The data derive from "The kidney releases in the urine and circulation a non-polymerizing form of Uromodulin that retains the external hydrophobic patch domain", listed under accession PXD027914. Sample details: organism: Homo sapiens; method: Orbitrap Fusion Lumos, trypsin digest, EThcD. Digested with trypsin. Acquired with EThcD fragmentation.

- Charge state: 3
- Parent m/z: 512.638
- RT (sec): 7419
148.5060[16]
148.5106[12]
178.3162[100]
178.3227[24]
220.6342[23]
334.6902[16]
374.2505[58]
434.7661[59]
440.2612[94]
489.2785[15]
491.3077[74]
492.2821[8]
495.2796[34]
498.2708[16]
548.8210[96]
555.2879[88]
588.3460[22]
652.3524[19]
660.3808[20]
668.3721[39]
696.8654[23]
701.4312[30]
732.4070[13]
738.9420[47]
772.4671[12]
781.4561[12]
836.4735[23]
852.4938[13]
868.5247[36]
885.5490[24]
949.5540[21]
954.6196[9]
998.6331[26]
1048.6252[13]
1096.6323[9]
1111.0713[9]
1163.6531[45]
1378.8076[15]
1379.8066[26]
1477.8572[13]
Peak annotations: 440.2612 -> y4, 220.6342 -> y4²⁺, 555.2879 -> y5, 668.3721 -> y6, 334.6902 -> y6²⁺, 781.4561 -> y7, 852.4938 -> y8, 652.3524 -> z6, 836.4735 -> z8, 949.5540 -> z9, 1048.6252 -> z10, 1163.6531 -> z11, 660.3808 -> z12²⁺, 868.5247 -> b8, 434.7661 -> b8²⁺, 491.3077 -> b9²⁺, 1096.6323 -> b10, 548.8210 -> b10²⁺, 374.2505 -> c3, 489.2785 -> c4, 588.3460 -> c5, 701.4312 -> c6, 772.4671 -> c7, 885.5490 -> c8, 998.6331 -> c9, 1378.8076 -> c13
Peptide: SLRDVIAILDPAPR 0.99
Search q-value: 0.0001; Order not shown by the fragments: S1-L2, P11-P13